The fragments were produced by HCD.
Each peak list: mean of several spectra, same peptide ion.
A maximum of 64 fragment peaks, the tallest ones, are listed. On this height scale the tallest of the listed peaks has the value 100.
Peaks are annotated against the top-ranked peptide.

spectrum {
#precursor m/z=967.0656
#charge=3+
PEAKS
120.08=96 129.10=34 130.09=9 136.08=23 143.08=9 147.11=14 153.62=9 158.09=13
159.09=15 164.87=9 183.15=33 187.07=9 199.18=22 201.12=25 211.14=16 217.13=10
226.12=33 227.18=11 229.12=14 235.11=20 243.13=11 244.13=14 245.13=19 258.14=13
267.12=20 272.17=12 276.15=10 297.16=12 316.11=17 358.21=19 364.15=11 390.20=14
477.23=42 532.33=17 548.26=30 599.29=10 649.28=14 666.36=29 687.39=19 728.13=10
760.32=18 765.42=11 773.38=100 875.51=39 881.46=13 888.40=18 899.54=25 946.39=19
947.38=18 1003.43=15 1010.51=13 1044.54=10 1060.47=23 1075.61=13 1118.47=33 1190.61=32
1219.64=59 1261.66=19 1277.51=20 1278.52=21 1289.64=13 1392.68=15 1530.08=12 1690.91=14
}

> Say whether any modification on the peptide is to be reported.
No modification to report.

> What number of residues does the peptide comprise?
The peptide has 24 residues.

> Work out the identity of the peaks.
y1 = 147.11; y2 = 276.15; y3 = 390.20; y4 = 477.23; y5 = 548.26; y7 = 773.38; y8 = 888.40; y9 = 1003.43; y10 = 1118.47; b3 = 364.15; b6 = 760.32; b7 = 946.39; b10 = 1277.51; y1-H2O = 129.10; y1-NH3 = 130.09; y2-H2O = 258.14; int PQA = 297.16; imm(F) = 120.08; imm(W) = 159.09; b10 isotope = 1278.52

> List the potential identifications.
FTDMHQWICDLEDFDDDPQASNEK (99%)